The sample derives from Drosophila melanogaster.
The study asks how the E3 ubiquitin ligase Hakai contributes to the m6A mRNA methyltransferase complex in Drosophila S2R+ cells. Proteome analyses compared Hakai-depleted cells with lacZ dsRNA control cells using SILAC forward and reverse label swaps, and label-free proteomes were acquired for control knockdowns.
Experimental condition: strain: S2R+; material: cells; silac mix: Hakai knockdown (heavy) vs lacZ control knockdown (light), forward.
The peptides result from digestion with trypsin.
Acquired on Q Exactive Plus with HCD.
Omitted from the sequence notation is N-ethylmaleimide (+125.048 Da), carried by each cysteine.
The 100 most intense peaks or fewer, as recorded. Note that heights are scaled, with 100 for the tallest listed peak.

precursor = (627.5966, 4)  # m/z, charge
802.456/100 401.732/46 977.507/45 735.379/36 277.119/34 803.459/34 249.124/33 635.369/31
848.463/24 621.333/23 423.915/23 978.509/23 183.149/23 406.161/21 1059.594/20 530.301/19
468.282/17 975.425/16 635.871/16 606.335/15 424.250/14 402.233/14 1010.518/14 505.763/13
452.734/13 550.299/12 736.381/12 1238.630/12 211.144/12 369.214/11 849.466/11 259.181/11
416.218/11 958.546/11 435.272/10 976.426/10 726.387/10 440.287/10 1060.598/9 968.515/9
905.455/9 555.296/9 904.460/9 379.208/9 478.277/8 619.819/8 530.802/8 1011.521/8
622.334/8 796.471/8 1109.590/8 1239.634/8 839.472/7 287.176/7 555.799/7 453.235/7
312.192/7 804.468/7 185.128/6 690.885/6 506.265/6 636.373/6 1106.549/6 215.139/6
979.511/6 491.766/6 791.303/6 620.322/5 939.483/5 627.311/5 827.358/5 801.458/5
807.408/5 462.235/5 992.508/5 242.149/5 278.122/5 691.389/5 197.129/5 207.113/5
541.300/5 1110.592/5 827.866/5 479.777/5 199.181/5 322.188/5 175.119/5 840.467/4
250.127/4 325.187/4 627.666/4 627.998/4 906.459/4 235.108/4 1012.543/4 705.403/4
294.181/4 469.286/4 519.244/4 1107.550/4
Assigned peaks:
185.128	y1
242.149	y2
379.208	y3
478.277	y4
606.335	y5
705.403	y6
802.456	y7
401.732	y7 2+
958.546	y9
479.777	y9 2+
1059.594	y10
530.301	y10 2+
635.369	y12 2+
423.915	y12 3+
939.483	b7
1010.518	b8
505.763	b8 2+
1109.590	b9
555.296	b9 2+
1238.630	b10
619.819	b10 2+
690.885	y13-H2O 2+
992.508	b8-H2O
183.149	int(PI-CO)
197.129	int(VP)
211.144	int(PI)
215.139	int(IT)
249.124	int(EF-CO)
277.119	int(EF)
294.181	int(PIT-H2O)
312.192	int(PIT)
325.187	int(PVQ)
369.214	int(PITG)
468.282	int(PITGV)
250.127	int(EF-CO) iso1
278.122	int(EF) iso1
402.233	y7 2+ iso1
424.250	y12 3+ iso1
469.286	int(PITGV) iso1
506.265	b8 2+ iso1
530.802	y10 2+ iso1
555.799	b9 2+ iso1
620.322	b10 2+ iso1
635.871	y12 2+ iso1
636.373	y12 2+ iso2
691.389	y13-H2O 2+ iso1
803.459	y7 iso1
804.468	y7 iso2
1011.521	b8 iso1
1060.598	y10 iso1
1110.592	b9 iso1
1239.634	b10 iso1
Likeliest peptide: EK[+8.0142]HEFFLAVEPITGVPVQVHGR[+10.0083], 99%
PTMs: a heavy SILAC label on K2 and a heavy SILAC label on R22
Matched intensity: 60%
Bond coverage: 13 of 21
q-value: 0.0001
From protein: Protein croquemort (crq, Q27367)
Residues: 377-398
Protein's organism: Drosophila melanogaster
Measured neutral mass: 2506.357 Da